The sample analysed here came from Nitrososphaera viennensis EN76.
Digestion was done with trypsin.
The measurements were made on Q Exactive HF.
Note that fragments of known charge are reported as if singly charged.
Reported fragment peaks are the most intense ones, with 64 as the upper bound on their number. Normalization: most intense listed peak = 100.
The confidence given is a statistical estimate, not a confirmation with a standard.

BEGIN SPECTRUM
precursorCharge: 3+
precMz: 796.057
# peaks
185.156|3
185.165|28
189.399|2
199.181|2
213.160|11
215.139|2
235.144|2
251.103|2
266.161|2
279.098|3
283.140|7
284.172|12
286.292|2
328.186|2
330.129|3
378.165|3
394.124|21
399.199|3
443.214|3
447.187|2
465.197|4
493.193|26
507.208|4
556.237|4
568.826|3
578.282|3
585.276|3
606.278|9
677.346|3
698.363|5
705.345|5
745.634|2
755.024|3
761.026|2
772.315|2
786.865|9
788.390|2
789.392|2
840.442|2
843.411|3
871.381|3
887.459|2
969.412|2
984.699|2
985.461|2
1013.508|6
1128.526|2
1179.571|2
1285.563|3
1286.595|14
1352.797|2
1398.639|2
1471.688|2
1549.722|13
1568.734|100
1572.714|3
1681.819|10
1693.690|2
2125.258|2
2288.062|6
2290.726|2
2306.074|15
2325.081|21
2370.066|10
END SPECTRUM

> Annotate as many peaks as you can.
y(2) at 284.172 | y(3) at 399.199 | y(4) at 585.276 | y(5) at 698.363 | y(8) at 1013.508 | y(9) at 1128.526 | y(11) at 1286.595 | y(13) at 1471.688 | y(14) at 1568.734 | y(15) at 1681.819 | b(2) at 213.160 | b(3) at 328.186 | b(4) at 443.214 | b(5) at 606.278 | b(6) at 705.345 | y(2)-H2O at 266.161 | b(15)-NH3 at 1572.714 | a(2) at 185.165 | a(5) at 578.282 | a(6) at 677.346 | internal-DY-CO at 251.103 | internal-DY at 279.098 | internal-PGQ at 283.140 | internal-VDD at 330.129 | internal-DYV at 378.165 | internal-DDY at 394.124 | internal-VDDY at 493.193 | internal-PGQGTD at 556.237

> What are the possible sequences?
LVDDYVIPGQGTDSEVLWDHK - very strong, 99%

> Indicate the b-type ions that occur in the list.
b2, b3, b4, b5 and b6.

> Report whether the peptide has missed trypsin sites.
No site was missed.